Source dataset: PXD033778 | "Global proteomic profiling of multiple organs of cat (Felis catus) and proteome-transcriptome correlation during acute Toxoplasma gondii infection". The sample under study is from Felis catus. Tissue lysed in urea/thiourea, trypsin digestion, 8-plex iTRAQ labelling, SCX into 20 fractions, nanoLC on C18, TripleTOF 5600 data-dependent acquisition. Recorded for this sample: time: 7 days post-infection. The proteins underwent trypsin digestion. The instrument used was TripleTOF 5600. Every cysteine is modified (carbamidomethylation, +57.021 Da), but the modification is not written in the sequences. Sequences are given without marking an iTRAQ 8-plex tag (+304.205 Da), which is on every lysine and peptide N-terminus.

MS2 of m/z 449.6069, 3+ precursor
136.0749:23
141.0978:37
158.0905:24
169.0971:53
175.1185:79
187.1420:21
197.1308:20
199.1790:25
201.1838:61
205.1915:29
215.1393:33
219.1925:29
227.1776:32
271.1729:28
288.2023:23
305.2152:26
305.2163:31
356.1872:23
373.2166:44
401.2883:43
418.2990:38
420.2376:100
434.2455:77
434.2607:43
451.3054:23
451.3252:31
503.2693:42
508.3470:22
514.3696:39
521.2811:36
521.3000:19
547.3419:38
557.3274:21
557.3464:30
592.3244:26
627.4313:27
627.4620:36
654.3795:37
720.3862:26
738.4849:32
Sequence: DTAQILLLR
Est. probability: 99%
PTMs: only the fixed ones; Bond coverage: 8 of 8; From protein: E3 ubiquitin-protein ligase HACE1 (HACE1, A0ABI7VVW7); Position in protein: 211-219; Order not shown by the fragments: none
Peak labels: y1 (175.1185), y2 (288.2023), y3 (401.2883), y4 (514.3696), y5 (627.4620), b1 (420.2376), b2 (521.2811), b3 (592.3244), b4 (720.3862), y1-NH3 (158.0905), y2-NH3 (271.1729), y6-NH3 (738.4849), b2-H2O (503.2693)